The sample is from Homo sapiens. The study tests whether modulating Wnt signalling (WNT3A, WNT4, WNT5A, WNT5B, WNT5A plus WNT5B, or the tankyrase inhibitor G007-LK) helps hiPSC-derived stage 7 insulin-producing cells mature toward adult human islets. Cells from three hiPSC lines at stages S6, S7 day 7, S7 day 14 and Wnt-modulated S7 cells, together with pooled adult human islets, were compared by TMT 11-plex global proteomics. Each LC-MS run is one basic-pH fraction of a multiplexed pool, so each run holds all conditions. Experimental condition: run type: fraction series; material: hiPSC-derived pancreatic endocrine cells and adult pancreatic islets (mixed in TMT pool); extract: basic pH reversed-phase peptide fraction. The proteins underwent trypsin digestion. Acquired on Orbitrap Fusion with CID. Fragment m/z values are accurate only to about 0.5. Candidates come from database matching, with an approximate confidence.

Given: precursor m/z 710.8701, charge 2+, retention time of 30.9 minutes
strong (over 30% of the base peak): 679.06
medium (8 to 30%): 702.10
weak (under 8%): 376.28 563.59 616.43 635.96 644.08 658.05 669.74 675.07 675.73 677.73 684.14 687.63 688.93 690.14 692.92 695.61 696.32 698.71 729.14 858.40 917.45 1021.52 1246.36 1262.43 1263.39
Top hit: [+229.1629]-EQELEM[+15.9949]LQR
Confidence: very likely
Modified residues: a TMT 6/10/11-plex tag on the N-terminus and oxidation on M6 | Mass error: +1.8 ppm | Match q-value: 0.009 | Protein's organism: Homo sapiens | Neutral mass: 1419.726 Da | Order not fixed by the main ion series: E1-E3, L4-E5, M6-R9
Fragment matches:
mz,ion
616.43,b3
702.10,precursor-H2O 2+
858.40,b5